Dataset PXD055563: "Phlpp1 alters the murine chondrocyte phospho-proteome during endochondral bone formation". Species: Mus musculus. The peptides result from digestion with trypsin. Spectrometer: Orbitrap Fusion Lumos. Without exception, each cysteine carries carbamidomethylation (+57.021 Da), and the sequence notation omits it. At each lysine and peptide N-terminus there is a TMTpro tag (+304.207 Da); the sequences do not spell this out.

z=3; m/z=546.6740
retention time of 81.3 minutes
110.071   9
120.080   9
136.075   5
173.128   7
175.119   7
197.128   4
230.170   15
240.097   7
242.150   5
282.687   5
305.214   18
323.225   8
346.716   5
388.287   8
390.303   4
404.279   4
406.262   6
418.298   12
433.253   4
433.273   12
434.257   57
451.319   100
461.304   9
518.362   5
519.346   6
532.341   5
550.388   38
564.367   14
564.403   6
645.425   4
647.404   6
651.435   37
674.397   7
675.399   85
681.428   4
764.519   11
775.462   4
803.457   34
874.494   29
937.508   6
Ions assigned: y1 +K = 451.319, y2 +V = 550.388, y3 +T = 651.435, y4 +L = 764.519, b1 +E = 434.257, b3 +LQ = 675.399, b4 +Q = 803.457, b5 +A = 874.494, a1 = 406.262, a2 = 519.346, a3 = 647.404, a4 = 775.462, internal LQ = 242.150, tag ion = 305.214
Putative IDs:
1. ELQQALTVK (confidence 99%)
Chemical formula: C61[13C]14H130N14[15N]4O21
Calculated monoisotopic mass: 1637.0009 Da
Organism: Mus musculus
Precursor neutral mass: 1637.000 Da